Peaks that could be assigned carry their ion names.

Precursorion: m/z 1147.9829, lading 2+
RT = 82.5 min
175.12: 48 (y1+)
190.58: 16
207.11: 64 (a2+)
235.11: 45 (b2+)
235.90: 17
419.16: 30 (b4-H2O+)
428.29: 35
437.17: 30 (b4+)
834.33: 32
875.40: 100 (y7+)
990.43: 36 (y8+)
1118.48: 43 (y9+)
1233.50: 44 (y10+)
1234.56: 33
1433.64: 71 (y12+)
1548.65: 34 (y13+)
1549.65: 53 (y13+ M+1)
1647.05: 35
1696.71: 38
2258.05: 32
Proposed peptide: AYSDYFDSLDQDGGFFYER (99%)
Formula: C105H135N23O36; Monoisotopic mass: 2293.9440 Da; Precursor mass error: +3.2 ppm; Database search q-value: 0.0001; Taxon: Madurella mycetomatis; Neutral mass: 2293.951 Da

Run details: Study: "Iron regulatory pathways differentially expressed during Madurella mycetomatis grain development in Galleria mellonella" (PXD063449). The sample analysed here came from Madurella mycetomatis. Sample conditions: strain: MM55; material: mycelia; treatment: iron limitation; time: 7 days; medium: iron-deplete yeast nitrogen base with glucose and glutamine, pH 6.5; extract: SDS lysate, FASP tryptic digest. Digested with trypsin. Fragmentation: HCD; instrument: Q Exactive.